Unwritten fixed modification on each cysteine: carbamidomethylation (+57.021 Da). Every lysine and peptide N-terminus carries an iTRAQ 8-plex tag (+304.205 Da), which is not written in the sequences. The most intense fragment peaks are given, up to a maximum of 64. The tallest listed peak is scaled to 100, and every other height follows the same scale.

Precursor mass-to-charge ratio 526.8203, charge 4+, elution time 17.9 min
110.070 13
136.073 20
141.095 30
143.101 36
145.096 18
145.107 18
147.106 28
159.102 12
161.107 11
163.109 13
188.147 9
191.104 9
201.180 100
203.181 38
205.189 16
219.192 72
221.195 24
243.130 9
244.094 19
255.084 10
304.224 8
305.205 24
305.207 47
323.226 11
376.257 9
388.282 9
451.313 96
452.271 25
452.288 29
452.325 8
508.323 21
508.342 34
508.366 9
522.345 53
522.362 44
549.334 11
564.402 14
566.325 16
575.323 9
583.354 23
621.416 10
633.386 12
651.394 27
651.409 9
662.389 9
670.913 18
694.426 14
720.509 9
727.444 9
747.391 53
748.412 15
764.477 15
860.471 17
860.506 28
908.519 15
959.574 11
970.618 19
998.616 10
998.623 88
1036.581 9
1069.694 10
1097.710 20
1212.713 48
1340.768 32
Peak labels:
451.313	y1
452.288	b1
522.362	y2
566.325	b2
633.386	y3-H2O
651.394	y3
662.389	b6-NH3(2+)
727.444	b7(2+)
764.477	y4
970.618	a3
998.623	b3
1069.694	a4
1097.710	b4
1212.713	b5
1340.768	b6
Putative IDs:
1) FNKVDQLEAK (prob. 99%)
Mods: only the fixed ones | Chemical formula: C74[13C]21H158N23[15N]3O26 | Matched intensity: 31% | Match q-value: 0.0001

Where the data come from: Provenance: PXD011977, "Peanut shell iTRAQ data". The sample comes from Arachis hypogaea. Sample conditions: run type: fraction series; material: shell; extract: high-pH reversed-phase peptide fraction; itraq channels: mixed treatment conditions. Enzyme used for proteolysis: trypsin. The data come from TripleTOF 5600.